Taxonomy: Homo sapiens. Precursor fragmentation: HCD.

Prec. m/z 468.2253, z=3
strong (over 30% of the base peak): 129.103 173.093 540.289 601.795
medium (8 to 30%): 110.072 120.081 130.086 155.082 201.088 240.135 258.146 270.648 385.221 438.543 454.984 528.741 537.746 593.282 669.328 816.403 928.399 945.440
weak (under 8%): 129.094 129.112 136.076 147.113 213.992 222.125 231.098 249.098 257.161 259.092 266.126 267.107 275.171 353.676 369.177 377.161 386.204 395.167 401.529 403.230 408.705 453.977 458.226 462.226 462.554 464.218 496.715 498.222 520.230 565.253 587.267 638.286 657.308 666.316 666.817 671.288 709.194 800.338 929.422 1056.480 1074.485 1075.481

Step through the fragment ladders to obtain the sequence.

Neutral mass 1401.654 Da (precursor m/z 468.2253, 3+).

The y ladder begins at 19.018 (water plus a proton) and is read from the C-terminus:
y1 147.113: +128.095 = K
y2 275.171: +128.058 = Q
y3 403.230: +128.059 = Q
y4 540.289: +137.059 = H
y5 669.328: +129.039 = E
y6 816.403: +147.075 = F
y7 945.440: +129.037 = E
y8 1074.485: +129.045 = E
The last y ion falls 328.18 short of MH+, which corresponds to an open gap

Reading from the N-terminal end, the b series starts at a proton (1.007):
b2 201.088: +200.081 = a gap consistent with A + E
b4 458.226: +257.138 = a gap consistent with E + K, or R + T
b5 587.267: +129.041 = E

The complement of y 1074.485 lies 128.10 from b 201.088: K

These steps get as far as {200.081}KEEFEHQQK, leaving the gaps open.

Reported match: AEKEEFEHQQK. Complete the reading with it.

200.081 Da is AE, whose residues add up to 200.080.
Calculated mass 1401.652 Da; observed 1401.654 Da.

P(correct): 0.99
Ions assigned:
m/z 110.072: imm(H)
m/z 120.081: imm(F)
m/z 129.103: y1-H2O
m/z 130.086: y1-NH3
m/z 147.113: y1
m/z 173.093: a2
m/z 201.088: b2
m/z 231.098: EE-CO internal
m/z 249.098: EH-H2O internal
m/z 257.161: y2-H2O
m/z 258.146: y2-NH3
m/z 259.092: EE internal
m/z 266.126: HQ internal
m/z 267.107: EH internal
m/z 270.648: y4++
m/z 275.171: y2
m/z 385.221: y3-H2O
m/z 386.204: y3-NH3
m/z 395.167: EHQ internal
m/z 401.529: y9+++
m/z 403.230: y3
m/z 408.705: y6++
m/z 458.226: b4
m/z 462.226: precursor-H2O+++
m/z 462.554: precursor-NH3+++
m/z 464.218: y7-H2O++
m/z 528.741: y8-H2O++
m/z 537.746: y8++
m/z 540.289: y4
m/z 587.267: b5
m/z 593.282: y9-NH3++
m/z 601.795: y9++
m/z 657.308: y10-H2O++
m/z 666.316: y10++
m/z 666.817: y10++ isotope
m/z 669.328: y5
m/z 816.403: y6
m/z 945.440: y7
m/z 1056.480: y8-H2O
m/z 1074.485: y8
m/z 1075.481: y8 isotope